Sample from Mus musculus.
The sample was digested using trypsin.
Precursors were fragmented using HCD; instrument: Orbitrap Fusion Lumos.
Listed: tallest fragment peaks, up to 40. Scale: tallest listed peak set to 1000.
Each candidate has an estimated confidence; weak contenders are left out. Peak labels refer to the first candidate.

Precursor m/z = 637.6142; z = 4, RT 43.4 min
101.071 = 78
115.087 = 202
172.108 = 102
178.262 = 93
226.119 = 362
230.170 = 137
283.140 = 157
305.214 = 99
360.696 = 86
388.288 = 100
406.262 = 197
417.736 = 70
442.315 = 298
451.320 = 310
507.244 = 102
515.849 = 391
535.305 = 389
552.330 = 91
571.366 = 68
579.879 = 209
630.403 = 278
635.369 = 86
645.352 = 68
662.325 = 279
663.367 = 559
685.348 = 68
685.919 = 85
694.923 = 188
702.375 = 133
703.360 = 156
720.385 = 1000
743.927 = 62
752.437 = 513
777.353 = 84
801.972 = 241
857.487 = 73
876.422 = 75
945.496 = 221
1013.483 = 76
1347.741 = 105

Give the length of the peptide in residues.
It has 14 residues.

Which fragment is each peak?
- 451.320: y(1) +K[TMTpro]
- 442.315: y(2)^2+ +K[TMTpro]
- 515.849: y(3)^2+ +F
- 579.879: y(4)^2+ +Q
- 630.403: y(5)^2+ +T
- 694.923: y(6)^2+ +E
- 752.437: y(7)^2+ +D
- 801.972: y(8)^2+ +V
- 406.262: b(1) +[TMTpro]-T
- 535.305: b(2) +E
- 663.367: b(3) +Q
- 720.385: b(4) +G
- 945.496: b(6) +PQ
- 571.366: y(4)-17^2+
- 685.919: y(6)-18^2+
- 743.927: y(7)-17^2+
- 857.487: y(9)-17^2+
- 645.352: b(3)-18
- 702.375: b(4)-18
- 703.360: b(4)-17
- 635.369: a(3)
- 226.119: int(PQ)
- 283.140: int(QGP)
- 101.071: imm Q
- 305.214: cleaved tag

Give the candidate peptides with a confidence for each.
[TMTpro]-TEQGPQVDETQFK[TMTpro]K[TMTpro]
Posterior probability: 99%

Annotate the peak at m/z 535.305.
What appears at m/z 535.305 is b(2), namely the first 2 residues (TE), charge 1+.